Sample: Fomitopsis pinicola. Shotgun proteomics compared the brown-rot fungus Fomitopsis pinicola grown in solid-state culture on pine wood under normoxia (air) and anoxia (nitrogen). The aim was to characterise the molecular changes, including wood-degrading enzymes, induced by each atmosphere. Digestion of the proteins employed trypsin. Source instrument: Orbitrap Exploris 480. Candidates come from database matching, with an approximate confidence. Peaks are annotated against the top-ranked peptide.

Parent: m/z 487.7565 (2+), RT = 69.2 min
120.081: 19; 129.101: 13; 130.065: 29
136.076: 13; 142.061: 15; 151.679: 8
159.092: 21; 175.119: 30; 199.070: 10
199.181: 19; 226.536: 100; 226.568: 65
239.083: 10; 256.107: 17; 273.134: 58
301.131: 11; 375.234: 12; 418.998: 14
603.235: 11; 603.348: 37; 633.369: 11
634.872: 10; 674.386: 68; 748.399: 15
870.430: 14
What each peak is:
m/z 175.119: y1
m/z 375.234: y3
m/z 603.348: y5
m/z 674.386: y6
m/z 301.131: b2
m/z 273.134: a2
m/z 159.092: W immonium
Rank 1: NWADILSR (confidence 0.98)
Monoisotopic mass: 973.4981 Da
Matched intensity: 38%
From protein: ARM repeat-containing protein (FOMPIDRAFT_148769, S8FBW6)
Residues: 118-125
Precursor neutral mass: 973.498 Da